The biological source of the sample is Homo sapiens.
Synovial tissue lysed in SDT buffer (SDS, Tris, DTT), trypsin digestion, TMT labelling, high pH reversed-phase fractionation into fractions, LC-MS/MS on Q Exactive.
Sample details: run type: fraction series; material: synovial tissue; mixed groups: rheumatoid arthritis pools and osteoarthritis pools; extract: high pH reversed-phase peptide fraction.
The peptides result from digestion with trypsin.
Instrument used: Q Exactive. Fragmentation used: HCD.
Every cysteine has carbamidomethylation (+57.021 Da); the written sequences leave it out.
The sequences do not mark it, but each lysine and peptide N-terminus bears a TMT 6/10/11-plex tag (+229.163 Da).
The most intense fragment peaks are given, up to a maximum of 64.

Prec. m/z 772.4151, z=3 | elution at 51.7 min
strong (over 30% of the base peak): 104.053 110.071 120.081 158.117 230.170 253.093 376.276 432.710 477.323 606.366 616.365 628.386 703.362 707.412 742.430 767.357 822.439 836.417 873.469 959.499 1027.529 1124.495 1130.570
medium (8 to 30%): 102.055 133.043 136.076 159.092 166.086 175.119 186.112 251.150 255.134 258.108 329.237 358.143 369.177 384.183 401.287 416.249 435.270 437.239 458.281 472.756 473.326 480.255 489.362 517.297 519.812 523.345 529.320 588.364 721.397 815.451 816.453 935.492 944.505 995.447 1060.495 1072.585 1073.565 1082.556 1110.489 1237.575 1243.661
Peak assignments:
102.06 → Imm-E
104.05 → Imm-M
110.07 → Imm-H
230.17 → intact tag
251.15 → internal IH
253.09 → internal HD
258.11 → internal AEG
329.24 → b1+
376.28 → y1+
458.28 → b2+
477.32 → y2+
480.26 → y6++
529.32 → b3+
606.37 → y3+
628.39 → b4+
707.41 → y4+
742.43 → b5+
822.44 → y5+
873.47 → b6+
944.51 → b7+
959.50 → y6+
1072.59 → y7+
1130.57 → b9+
1243.66 → b10+
What it could be:
1. VEAVNMAEGIIHDTETK: firm
Mods: only the fixed ones
Elemental formula: C94[13C]8H169N23[15N]2O33S
Precursor mass error: -0.4 ppm
Share of listed intensity explained: 53%
Bonds covered: 15 of 16
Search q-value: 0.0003
From protein: Stress-70 protein, mitochondrial (HSPA9, P38646)
Residues: 579-595
Residues whose order the peaks leave open: E8-G9